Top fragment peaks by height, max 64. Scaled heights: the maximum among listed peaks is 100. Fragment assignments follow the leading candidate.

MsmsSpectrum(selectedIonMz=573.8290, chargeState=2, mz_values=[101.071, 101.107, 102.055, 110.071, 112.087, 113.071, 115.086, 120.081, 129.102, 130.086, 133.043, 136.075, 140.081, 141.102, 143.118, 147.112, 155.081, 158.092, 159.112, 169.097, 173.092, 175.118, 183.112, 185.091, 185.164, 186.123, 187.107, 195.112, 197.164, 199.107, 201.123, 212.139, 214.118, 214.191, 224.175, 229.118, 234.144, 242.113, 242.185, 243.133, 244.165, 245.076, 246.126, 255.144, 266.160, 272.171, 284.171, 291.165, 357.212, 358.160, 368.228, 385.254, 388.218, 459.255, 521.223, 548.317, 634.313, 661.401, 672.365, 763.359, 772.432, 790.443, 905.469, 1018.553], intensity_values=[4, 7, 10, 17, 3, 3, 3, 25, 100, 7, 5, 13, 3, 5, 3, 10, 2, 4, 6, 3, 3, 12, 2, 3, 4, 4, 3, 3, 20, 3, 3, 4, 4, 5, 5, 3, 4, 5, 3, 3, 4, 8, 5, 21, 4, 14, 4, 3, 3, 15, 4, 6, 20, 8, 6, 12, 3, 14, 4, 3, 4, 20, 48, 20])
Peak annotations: 101.107 -> a1; 102.055 -> Imm-E; 112.087 -> Imm-R-NH3; 136.075 -> Imm-Y; 158.092 -> y1-NH3; 175.118 -> y1; 214.191 -> a2; 224.175 -> b2-H2O; 242.185 -> b2; 255.144 -> y2-NH3; 272.171 -> y2; 291.165 -> b5-H2O^2+; 357.212 -> b3; 358.160 -> internal IDE; 368.228 -> y3-NH3; 385.254 -> y3; 521.223 -> internal DELY; 548.317 -> y4; 661.401 -> y5; 772.432 -> y6-H2O; 790.443 -> y6; 905.469 -> y7; 1018.553 -> y8
Ranked matches:
* KIDELYLPR	very high
Chemical formula: C53H87N13O15; Precursor mass error: -0.9 ppm; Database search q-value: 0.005; Protein's organism: Rattus norvegicus; Residues whose order the peaks leave open: none

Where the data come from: Sample organism: Rattus norvegicus. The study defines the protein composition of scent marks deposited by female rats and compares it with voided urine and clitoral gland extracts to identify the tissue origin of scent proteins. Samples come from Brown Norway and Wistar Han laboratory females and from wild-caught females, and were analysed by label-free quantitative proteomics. Conditions of this sample: method: nanoLC-MS/MS, data-dependent acquisition, label-free. Proteolysis was carried out with trypsin.